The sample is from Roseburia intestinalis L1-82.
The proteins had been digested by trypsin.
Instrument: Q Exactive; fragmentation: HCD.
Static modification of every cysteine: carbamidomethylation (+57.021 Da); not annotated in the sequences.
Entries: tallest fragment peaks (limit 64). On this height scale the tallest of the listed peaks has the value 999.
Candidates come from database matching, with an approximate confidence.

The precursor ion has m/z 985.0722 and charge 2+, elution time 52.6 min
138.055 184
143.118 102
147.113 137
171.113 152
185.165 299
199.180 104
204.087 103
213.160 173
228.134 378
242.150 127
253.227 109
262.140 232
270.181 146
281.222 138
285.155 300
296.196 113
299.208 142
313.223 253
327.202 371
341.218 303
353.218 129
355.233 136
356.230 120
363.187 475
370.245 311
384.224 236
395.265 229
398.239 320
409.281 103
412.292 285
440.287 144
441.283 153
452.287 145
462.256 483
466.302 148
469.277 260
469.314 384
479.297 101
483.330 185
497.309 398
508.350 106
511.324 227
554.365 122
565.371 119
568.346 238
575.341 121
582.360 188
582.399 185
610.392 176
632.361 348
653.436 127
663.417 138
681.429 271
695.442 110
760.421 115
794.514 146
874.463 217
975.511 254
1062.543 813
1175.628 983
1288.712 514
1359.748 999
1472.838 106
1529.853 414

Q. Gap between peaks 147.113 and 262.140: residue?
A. A residue mass of 115.027, that of aspartate (D), matches the observed gap of 115.027.

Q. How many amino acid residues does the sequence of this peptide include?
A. 20 residues in total.

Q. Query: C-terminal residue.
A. Residue: lysine (K).

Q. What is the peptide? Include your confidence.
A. VLGGLGIAILSTNQGIVTDK (firm, 99%)

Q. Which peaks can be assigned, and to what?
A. 147.11 y1, 262.14 y2, 363.19 y3, 462.26 y4, 575.34 y5, 632.36 y6, 760.42 y7, 874.46 y8, 975.51 y9, 1062.54 y10, 1175.63 y11, 1288.71 y12, 1359.75 y13, 1472.84 y14, 1529.85 y15, 213.16 b2, 270.18 b3, 327.20 b4, 440.29 b5, 497.31 b6, 610.39 b7, 681.43 b8, 794.51 b9, 479.30 b6-H2O, 663.42 b8-H2O, 185.17 a2, 299.21 a4, 412.29 a5, 469.31 a6, 582.40 a7, 653.44 a8, 143.12 int. LG-CO, 171.11 int. LG, 228.13 int. LGG, 242.15 int. GIA, 285.16 int. GGLG, 341.22 int. LGGL, 355.23 int. LGIA, 398.24 int. QGIV

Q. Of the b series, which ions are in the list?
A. b2, b3, b4, b5, b6, b7, b8 and b9.